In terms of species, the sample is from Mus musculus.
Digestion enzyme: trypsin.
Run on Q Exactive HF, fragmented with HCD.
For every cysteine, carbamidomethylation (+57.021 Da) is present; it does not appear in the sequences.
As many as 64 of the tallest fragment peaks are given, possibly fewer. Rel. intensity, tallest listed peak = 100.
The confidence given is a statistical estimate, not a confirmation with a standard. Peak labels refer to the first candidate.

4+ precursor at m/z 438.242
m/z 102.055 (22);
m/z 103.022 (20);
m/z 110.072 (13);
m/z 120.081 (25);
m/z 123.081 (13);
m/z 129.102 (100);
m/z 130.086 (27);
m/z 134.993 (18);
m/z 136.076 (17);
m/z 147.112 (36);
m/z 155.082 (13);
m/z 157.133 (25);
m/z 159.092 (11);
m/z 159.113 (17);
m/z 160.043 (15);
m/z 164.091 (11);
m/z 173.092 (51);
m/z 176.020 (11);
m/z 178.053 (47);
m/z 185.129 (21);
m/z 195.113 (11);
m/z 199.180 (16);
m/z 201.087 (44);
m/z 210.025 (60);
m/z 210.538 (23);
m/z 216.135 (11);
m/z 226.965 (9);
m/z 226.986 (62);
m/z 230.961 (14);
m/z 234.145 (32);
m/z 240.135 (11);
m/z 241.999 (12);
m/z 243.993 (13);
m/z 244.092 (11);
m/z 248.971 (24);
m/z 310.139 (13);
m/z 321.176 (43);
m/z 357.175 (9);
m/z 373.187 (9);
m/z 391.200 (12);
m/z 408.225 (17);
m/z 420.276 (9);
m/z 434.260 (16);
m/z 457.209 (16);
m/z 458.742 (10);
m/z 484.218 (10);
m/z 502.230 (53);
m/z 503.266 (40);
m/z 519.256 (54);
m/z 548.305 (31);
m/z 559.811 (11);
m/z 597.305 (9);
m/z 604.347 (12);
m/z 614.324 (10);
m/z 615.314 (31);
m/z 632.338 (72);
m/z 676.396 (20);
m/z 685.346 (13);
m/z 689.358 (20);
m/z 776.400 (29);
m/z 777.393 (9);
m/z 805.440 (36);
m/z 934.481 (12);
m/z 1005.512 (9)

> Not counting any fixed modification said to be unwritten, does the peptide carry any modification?
No reportable modification.

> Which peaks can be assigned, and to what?
m/z 147.112: y1 +K
m/z 234.145: y2 +S
m/z 321.176: y3 +S
m/z 434.260: y4 +I
m/z 548.305: y5 +N
m/z 676.396: y6 +K
m/z 805.440: y7 +E
m/z 934.481: y8 +E
m/z 1005.512: y9 +A
m/z 503.266: y9²⁺
m/z 559.811: y10²⁺ +L
m/z 391.200: b3 +KFD
m/z 519.256: b4 +Q
m/z 632.338: b5 +L
m/z 129.102: y1-H2O
m/z 130.086: y1-NH3
m/z 216.135: y2-H2O
m/z 458.742: y8-H2O²⁺
m/z 373.187: b3-H2O
m/z 502.230: b4-NH3
m/z 614.324: b5-H2O
m/z 615.314: b5-NH3
m/z 604.347: a5
m/z 357.175: int(DQL)
m/z 102.055: E immonium
m/z 120.081: F immonium

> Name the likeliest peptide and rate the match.
KFDQLLAEEKNISSK (99%)